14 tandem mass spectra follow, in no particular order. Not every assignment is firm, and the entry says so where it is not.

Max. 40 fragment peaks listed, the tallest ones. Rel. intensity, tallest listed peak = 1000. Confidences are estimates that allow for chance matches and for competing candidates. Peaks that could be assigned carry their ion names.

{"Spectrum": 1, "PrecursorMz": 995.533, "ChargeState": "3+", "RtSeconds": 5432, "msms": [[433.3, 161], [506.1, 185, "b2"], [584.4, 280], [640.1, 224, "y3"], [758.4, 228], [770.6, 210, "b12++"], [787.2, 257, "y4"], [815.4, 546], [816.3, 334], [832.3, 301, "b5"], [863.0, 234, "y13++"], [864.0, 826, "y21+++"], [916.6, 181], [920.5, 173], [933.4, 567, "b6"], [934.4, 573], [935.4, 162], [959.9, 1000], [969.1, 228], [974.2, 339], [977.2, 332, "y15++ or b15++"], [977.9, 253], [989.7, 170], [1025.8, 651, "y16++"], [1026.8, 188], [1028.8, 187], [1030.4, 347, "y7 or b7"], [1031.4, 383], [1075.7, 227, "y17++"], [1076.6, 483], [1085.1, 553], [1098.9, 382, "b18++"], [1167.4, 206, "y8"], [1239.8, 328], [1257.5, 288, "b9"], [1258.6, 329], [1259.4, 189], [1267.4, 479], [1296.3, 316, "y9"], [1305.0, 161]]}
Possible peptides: {"(tmt)-YILNVTPNLPNAFEHGGEFTYK(tmt) picked at isotope +2": "60%", "(tmt)-YILNVTPNLPN(deam)AFEHGGEFTYK(tmt) picked at isotope +1": "40%"}

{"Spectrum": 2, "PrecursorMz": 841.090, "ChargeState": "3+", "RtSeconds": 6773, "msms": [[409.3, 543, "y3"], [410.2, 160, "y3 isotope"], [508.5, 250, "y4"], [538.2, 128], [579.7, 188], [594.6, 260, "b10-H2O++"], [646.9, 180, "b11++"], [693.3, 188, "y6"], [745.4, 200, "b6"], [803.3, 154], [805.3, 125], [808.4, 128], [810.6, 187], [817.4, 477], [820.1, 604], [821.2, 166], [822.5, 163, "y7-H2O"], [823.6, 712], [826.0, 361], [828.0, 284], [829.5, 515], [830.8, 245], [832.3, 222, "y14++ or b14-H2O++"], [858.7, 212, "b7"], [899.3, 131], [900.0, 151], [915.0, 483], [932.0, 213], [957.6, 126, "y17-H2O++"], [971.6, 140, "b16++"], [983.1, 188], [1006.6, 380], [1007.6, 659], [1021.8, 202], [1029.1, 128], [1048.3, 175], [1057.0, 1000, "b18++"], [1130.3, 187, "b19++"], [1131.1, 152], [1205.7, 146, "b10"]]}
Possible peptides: {"(tmt)-NSASGVLFSLSC(cam)NNFNAVFSR picked at isotope +1": "85%", "none of these": "15%"}
Modifications: a TMT 6/10/11-plex tag on the N-terminus and carbamidomethylation on C12
Bond coverage: 9 of 20

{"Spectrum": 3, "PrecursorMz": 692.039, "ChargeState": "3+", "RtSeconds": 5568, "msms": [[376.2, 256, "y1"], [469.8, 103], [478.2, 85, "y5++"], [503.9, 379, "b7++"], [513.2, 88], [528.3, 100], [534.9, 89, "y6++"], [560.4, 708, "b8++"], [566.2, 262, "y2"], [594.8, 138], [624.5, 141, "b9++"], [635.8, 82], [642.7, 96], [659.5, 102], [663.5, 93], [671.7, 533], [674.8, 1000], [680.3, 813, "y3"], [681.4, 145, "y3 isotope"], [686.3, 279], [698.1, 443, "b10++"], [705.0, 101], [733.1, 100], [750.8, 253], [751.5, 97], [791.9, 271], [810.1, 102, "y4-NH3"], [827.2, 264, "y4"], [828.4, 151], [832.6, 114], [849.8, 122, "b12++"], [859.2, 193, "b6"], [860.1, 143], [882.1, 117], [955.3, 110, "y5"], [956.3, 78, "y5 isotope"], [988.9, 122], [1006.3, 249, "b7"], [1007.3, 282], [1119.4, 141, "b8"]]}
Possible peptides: {"(tmt)-LDENSAFLQFNW(kyn)K(tmt)": "90%"}
Modifications: a TMT 6/10/11-plex tag on the N-terminus, oxidation to kynurenine on W12 and a TMT 6/10/11-plex tag on K13
Bond coverage: 7 of 12

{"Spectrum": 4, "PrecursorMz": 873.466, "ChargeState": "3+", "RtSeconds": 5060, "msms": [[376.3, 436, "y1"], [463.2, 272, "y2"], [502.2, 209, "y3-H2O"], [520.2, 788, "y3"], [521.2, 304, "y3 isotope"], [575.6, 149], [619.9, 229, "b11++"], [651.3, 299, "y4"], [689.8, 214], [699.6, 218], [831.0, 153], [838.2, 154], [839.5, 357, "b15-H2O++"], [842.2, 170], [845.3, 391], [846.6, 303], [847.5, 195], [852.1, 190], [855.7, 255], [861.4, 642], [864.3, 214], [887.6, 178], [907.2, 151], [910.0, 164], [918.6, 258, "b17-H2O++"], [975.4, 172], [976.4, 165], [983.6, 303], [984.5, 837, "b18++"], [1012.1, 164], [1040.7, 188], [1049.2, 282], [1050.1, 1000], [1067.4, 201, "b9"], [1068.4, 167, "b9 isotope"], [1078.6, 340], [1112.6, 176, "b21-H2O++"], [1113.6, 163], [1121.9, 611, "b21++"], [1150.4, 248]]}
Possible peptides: {"(tmt)-QPSLNGGAINGPSSWSALMGSK(tmt) picked at isotope +1": "35%", "(tmt)-QPSLN(deam)GGAINGPSSWSALMGSK(tmt)": "15%", "(tmt)-QPSLNGGAIN(deam)GPSSWSALMGSK(tmt)": "10%", "none of these": "40%"}

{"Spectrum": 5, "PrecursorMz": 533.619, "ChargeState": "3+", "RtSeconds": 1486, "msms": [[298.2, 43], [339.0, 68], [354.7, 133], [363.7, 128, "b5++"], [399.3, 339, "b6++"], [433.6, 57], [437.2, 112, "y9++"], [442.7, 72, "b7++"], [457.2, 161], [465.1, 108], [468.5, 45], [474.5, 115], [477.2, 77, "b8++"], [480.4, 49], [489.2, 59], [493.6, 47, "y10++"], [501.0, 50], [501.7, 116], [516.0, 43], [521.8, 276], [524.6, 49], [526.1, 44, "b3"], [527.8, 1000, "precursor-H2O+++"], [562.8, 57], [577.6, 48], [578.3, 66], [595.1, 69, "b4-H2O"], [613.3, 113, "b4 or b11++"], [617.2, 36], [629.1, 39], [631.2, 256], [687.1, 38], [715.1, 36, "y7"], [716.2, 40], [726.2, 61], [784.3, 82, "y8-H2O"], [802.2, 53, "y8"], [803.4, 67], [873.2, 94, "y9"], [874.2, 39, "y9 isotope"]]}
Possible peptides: {"(tmt)-APQSLASS(-h2o)NSAQAR": "20%", "(tmt)-APQSLAS(-h2o)SNSAQAR": "15%", "none of these": "65%"}

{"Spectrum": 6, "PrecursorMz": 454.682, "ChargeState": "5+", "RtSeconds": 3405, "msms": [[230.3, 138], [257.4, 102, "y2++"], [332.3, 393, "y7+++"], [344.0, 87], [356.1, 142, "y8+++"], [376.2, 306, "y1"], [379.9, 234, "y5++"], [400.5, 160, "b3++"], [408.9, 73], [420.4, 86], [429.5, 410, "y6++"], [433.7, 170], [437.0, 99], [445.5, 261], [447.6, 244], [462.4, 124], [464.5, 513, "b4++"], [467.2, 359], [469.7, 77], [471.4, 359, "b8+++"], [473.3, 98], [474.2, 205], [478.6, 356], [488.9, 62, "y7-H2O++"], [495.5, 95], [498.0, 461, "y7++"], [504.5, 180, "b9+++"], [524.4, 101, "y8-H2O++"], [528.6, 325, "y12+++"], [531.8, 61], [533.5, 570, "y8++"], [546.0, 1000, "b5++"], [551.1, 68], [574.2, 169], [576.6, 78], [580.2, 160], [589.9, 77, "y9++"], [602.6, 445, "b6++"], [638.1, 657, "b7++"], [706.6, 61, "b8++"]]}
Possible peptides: {"(tmt)-K(tmt)VIQYLAHVASSHK(tmt) picked at isotope +1": "99%"}
Modifications: a TMT 6/10/11-plex tag on the N-terminus, a TMT 6/10/11-plex tag on K1 and a TMT 6/10/11-plex tag on K14
Bond coverage: 10 of 13

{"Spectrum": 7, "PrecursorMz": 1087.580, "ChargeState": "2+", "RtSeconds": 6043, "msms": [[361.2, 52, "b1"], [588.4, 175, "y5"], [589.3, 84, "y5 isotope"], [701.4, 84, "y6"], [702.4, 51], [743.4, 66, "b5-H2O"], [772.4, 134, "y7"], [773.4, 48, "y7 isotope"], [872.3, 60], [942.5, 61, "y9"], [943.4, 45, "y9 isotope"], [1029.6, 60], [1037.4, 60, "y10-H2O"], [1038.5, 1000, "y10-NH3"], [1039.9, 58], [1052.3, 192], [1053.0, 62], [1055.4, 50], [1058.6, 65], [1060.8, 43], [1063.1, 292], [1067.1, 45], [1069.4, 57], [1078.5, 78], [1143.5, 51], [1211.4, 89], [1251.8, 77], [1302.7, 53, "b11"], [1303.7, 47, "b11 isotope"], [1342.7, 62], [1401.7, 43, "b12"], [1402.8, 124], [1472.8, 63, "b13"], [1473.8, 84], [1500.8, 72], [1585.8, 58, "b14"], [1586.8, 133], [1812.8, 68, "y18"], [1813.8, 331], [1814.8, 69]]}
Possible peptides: {"(tmt)-MPSESAAQSLAVALPSQTR picked at isotope +1": "75%", "(tmt)-MPSESAAQSLAVALPSQ(deam)TR": "10%", "none of these": "15%"}

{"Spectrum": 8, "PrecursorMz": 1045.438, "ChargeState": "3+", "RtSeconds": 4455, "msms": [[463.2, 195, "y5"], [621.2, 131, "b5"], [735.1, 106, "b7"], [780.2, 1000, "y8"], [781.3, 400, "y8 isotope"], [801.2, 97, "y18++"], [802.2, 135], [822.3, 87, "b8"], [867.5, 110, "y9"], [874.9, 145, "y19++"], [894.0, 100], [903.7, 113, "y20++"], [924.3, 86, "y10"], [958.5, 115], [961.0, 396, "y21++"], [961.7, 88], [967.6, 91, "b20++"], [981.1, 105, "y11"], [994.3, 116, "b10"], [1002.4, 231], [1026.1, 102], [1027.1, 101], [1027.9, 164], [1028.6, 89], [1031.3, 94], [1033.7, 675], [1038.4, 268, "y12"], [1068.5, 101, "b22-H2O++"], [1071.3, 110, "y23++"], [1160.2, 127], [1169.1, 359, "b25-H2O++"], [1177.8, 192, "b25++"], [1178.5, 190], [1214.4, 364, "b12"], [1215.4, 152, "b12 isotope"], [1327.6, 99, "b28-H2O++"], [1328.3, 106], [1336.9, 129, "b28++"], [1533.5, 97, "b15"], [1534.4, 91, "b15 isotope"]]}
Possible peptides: {"(tmt)-GGGGYGGSGDGYN(deam)GFGNDGGYGGGSPGYSGGSR": "65%", "(tmt)-GGGGYGGSGDGYNGFGN(deam)DGGYGGGSPGYSGGSR": "10%", "none of these": "25%"}

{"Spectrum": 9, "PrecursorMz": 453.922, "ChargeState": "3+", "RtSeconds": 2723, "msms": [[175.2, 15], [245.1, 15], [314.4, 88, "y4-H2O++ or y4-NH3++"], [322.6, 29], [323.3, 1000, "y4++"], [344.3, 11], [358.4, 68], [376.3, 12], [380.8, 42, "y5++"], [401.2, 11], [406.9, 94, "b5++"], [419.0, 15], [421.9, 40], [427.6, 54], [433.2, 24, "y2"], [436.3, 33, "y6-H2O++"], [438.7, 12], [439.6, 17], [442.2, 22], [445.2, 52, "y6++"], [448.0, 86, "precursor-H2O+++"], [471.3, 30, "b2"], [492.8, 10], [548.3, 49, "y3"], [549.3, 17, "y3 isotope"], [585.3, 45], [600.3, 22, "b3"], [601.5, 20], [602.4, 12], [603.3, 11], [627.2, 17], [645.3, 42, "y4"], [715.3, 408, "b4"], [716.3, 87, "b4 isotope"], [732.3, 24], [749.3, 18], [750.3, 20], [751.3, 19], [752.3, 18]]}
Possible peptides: {"(tmt)-IQEDPN(deam)GK(tmt)": "98%"}
Modifications: a TMT 6/10/11-plex tag on the N-terminus, deamidation on N6 and a TMT 6/10/11-plex tag on K8
Bond coverage: 5 of 7

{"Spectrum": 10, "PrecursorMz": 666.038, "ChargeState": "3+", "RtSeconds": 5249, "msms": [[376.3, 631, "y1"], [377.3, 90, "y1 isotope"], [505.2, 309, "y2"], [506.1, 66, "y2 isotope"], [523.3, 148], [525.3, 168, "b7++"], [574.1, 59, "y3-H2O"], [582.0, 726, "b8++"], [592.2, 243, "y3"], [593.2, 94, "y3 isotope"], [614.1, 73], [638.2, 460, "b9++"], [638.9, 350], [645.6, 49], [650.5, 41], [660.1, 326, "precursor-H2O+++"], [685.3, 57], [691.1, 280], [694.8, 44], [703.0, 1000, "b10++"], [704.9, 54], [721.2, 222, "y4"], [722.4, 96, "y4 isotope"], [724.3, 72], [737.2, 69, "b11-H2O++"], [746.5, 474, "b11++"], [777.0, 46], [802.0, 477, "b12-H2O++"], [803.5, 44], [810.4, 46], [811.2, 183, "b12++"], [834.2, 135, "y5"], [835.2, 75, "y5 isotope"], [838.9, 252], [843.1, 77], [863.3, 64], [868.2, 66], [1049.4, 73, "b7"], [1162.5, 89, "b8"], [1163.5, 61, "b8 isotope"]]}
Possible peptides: {"(tmt)-AYTDLQQILESEK(tmt)": "99%"}
Modifications: a TMT 6/10/11-plex tag on the N-terminus and a TMT 6/10/11-plex tag on K13
Bond coverage: 6 of 12

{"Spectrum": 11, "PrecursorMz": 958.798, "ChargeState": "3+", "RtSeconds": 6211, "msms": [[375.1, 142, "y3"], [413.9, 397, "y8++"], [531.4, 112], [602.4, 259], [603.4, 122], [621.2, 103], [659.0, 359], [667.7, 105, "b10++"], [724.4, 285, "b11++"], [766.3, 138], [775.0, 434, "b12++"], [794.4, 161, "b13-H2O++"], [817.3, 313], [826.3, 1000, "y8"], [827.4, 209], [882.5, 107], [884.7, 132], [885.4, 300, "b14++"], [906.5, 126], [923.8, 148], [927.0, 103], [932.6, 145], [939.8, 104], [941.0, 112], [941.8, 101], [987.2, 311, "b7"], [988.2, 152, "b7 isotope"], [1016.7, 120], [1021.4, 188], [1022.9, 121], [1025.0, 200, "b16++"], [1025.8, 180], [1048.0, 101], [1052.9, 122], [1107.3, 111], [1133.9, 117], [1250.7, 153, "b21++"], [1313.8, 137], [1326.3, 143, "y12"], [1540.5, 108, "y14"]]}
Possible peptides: {"(tmt)-HGGEDYVFSLLTGYC(triox)EPPTGVSLR": "40%", "none of these": "60%"}

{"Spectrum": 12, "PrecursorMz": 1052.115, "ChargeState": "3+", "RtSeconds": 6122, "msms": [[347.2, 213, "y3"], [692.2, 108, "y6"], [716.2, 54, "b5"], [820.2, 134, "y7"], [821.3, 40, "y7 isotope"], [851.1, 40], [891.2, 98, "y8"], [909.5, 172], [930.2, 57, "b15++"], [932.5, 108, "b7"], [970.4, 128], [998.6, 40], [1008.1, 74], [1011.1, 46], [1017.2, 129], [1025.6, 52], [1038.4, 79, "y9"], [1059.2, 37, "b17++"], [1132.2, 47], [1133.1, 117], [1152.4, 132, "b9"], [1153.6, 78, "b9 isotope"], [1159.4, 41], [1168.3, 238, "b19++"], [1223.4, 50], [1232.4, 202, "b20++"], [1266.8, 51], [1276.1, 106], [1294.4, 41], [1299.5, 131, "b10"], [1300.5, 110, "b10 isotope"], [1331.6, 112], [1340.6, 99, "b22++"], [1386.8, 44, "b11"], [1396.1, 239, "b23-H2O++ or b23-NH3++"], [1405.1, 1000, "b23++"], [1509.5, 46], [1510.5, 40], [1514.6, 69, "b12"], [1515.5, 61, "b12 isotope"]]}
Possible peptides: {"(tmt)-EGTQASEGYFSQSQEEEFAQSEEPC(cam)A": "90%"}
Modifications: a TMT 6/10/11-plex tag on the N-terminus and carbamidomethylation on C25
Bond coverage: 13 of 25

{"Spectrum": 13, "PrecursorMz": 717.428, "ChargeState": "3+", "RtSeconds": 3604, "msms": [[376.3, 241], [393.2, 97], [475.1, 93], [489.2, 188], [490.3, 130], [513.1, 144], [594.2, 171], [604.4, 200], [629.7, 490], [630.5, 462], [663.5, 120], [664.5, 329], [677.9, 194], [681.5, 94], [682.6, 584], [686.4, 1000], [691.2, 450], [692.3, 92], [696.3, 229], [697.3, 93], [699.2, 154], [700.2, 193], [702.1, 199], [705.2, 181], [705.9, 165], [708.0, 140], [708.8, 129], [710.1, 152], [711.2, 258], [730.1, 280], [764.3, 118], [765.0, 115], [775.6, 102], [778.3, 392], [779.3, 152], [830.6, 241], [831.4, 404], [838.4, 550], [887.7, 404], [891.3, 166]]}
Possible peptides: unassigned

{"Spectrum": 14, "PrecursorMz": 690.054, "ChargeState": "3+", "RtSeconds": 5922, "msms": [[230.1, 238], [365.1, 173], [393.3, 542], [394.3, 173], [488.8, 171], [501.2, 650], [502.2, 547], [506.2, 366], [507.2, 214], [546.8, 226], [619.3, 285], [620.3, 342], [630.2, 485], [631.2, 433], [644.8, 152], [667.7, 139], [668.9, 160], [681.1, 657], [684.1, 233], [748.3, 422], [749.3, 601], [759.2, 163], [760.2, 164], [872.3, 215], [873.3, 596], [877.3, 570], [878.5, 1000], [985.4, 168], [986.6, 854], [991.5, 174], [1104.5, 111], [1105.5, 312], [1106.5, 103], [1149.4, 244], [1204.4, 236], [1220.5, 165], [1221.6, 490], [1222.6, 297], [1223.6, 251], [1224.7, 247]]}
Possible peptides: unknown

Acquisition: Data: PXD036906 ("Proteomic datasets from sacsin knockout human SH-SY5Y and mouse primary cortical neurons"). Source species: Mus musculus. Proteolytic enzyme: trypsin. The technique used to fragment the peptides was CID. Fragments were measured at unit resolution, so match them within 0.5 m/z.